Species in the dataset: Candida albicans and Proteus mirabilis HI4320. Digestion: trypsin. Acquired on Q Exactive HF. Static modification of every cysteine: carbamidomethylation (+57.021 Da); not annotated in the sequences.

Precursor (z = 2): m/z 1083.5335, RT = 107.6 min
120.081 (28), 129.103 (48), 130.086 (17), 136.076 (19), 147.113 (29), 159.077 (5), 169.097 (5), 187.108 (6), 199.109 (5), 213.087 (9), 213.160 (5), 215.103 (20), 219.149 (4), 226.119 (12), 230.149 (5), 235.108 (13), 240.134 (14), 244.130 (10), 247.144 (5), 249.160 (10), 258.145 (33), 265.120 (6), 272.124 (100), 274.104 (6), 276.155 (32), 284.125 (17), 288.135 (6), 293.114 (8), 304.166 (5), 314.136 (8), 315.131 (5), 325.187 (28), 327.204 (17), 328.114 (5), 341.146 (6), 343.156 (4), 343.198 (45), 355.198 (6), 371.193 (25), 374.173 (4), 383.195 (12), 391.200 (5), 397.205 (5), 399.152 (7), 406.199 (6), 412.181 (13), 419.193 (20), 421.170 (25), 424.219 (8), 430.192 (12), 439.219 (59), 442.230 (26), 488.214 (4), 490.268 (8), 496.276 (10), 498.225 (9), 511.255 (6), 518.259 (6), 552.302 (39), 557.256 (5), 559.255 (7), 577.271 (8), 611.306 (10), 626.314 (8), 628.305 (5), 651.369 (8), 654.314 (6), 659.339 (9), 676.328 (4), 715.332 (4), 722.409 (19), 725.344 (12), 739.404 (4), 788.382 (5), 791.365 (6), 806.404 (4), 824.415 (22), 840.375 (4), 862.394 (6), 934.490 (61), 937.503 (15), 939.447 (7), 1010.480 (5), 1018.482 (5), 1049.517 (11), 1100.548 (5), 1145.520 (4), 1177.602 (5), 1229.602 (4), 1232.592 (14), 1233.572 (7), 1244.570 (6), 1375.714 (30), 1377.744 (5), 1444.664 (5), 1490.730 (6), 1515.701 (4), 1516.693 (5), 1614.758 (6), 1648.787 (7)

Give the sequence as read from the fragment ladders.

The neutral mass of the precursor (m/z 1083.5335, 2+) is 2165.052 Da.

Series: y; read from: C-terminus; start: water plus a proton (19.018):
y1 147.113: +128.095 = K
y2 276.155: +129.042 = E
y3 439.219: +163.064 = Y
y4 552.302: +113.083 = L/I
y5 651.369: +99.067 = V
y6 722.409: +71.040 = A
y8 934.490: +212.081 = perhaps D + P (order unknown)
y9 1049.517: +115.027 = D
y10 1177.602: +128.085 = K
y12 1375.714: +198.112 = perhaps P + T (order unknown)
y13 1490.730: +115.016 = D
y15 1648.787: +158.057 = perhaps A + S, or G + T (order unknown)
Gap from the last y ion to MH+: 517.27 = an open gap

b ions read from the N-terminal end; the starting point is a proton (1.007):
b2 215.103: +214.096 = perhaps D + V (order unknown)
b3 272.124: +57.021 = G
b4 371.193: +99.069 = V
b5 518.259: +147.066 = F
b7 676.328: +158.069 = perhaps A + S, or G + T (order unknown)
b8 791.365: +115.037 = D
b 1232.592: +441.227 = an open gap
b 1444.664: +212.072 = perhaps D + P (order unknown)
b 1515.701: +71.037 = A
b 1614.758: +99.057 = V

Result: [gap 214.096]GVF[gap 158.069]D[gap 198.112]KD[gap 212.072]AVLYEK, incomplete where a mass is shown. L stands for leucine or isoleucine, which have the same mass.

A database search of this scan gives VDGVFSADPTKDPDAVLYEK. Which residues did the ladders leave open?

214.096 = VD (calculated 214.095)
158.069 = SA (calculated 158.069)
198.112 = PT (calculated 198.100)
212.072 = PD (calculated 212.080)
Whole peptide: calculated 2165.053 Da, measured 2165.052.

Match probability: 99%
Fragment matches: 147.113 (y1); 276.155 (y2); 439.219 (y3); 552.302 (y4); 651.369 (y5); 722.409 (y6); 934.490 (y8); 1049.517 (y9); 1177.602 (y10); 1375.714 (y12); 1490.730 (y13); 1648.787 (y15); 215.103 (b2); 272.124 (b3); 371.193 (b4); 518.259 (b5); 676.328 (b7); 791.365 (b8); 1232.592 (b12); 1444.664 (b14); 1515.701 (b15); 1614.758 (b16); 1010.480 (b19²⁺); 129.103 (y1-H2O); 130.086 (y1-NH3); 258.145 (y2-H2O); 187.108 (a2); 244.130 (a3); 343.198 (a4); 490.268 (a5); 159.077 (int(SA)); 199.109 (int(PT)); 213.087 (int(DP)); 213.160 (int(VL)); 219.149 (int(VF-CO)); 230.149 (int(TK)); 235.108 (int(FS)); 247.144 (int(VF)); 265.120 (int(YE-CO)); 274.104 (int(SAD)); 284.125 (int(ADP)); 293.114 (int(YE)); 304.166 (int(GVF)); 314.136 (int(DPT)); 327.204 (int(PTK)); 328.114 (int(DPD)); 383.195 (int(PDAV)); 391.200 (int(GVFS)); 399.152 (int(DPDA)); 406.199 (int(LYE)); 419.193 (int(DGVF)); 421.170 (int(FSAD)); 442.230 (int(DPTK)); 496.276 (int(PDAVL)); 654.314 (int(PTKDPD)); 659.339 (int(PDAVLY)); 120.081 (Imm-F); 136.076 (Imm-Y); 1516.693 (b15 M+1)